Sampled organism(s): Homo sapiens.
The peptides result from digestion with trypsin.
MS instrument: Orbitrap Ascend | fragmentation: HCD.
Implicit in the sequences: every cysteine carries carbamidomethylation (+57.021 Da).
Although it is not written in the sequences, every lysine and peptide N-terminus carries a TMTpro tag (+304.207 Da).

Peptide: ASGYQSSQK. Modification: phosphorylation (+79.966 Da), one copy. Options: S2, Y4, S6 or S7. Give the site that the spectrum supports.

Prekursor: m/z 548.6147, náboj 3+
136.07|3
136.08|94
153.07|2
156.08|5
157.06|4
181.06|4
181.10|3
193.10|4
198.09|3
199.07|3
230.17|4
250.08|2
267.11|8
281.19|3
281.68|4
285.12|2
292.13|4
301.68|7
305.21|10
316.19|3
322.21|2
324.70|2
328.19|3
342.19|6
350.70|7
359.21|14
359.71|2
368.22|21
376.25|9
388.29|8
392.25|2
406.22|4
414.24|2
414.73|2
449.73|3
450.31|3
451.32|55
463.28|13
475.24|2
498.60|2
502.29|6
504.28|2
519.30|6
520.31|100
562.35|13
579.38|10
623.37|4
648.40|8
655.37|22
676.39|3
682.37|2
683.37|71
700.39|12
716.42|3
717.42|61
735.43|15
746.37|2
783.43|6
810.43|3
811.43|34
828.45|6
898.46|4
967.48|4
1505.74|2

Checked against y_3+ at 746.37 and b_6+ at 898.46: S7 fits, no fit for S6. Supporting ion data: b_4+ at 683.37, b_5+ at 811.43 and b_6+ at 898.46. Fit: S7, not Y4. The assignment to S7 agrees with b_3+ at 520.31, b_4+ at 683.37 and b_5+ at 811.43, while the assignment to S2 does not. The site turns out to be S7: ASGYQSS[Phospho]QK.

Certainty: high, 99%
Ion assignments: [(451.32, "y_1+"), (579.38, "y_2+"), (746.37, "y_3+"), (376.25, "b_1+"), (463.28, "b_2+"), (520.31, "b_3+"), (683.37, "b_4+"), (811.43, "b_5+"), (898.46, "b_6+"), (562.35, "y_2-NH3+"), (281.68, "y_2-NH3++"), (648.40, "y_3-H3PO4+"), (324.70, "y_3-H3PO4++"), (735.43, "y_4-H3PO4+"), (368.22, "y_4-H3PO4++"), (502.29, "b_3-H2O+"), (967.48, "b_7-H3PO4+"), (655.37, "a_4+"), (783.43, "a_5+"), (292.13, "internal YQ"), (136.08, "imm Y"), (305.21, "whole tag")]